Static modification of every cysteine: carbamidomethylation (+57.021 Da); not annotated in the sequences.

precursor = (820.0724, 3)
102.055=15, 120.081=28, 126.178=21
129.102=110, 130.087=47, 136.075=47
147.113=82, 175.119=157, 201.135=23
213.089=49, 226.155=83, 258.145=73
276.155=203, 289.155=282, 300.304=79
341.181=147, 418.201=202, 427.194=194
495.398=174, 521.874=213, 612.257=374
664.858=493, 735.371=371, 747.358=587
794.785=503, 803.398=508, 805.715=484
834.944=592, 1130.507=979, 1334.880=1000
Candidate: [Formyl]-FLEDEQPKDPEQTKQDLIEK (very low)
Measured neutral mass: 2457.195 Da
Explained peaks:
1130.507	b9
834.944	y14++
664.858	y11++
289.155	b2
276.155	y2
418.201	b3
341.181	PKD internal
129.102	y1-H2O
147.113	y1
258.145	y2-H2O
130.087	y1-NH3
120.081	immonium F
102.055	immonium E

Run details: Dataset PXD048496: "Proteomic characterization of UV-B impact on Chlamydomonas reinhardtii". The sample was obtained from Chlamydomonas reinhardtii. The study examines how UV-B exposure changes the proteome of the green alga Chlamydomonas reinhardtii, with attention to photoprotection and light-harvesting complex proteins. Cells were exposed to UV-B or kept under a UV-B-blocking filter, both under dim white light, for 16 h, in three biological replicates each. Proteins were proteolysed with trypsin. For these measurements the instrument was Q Exactive HF.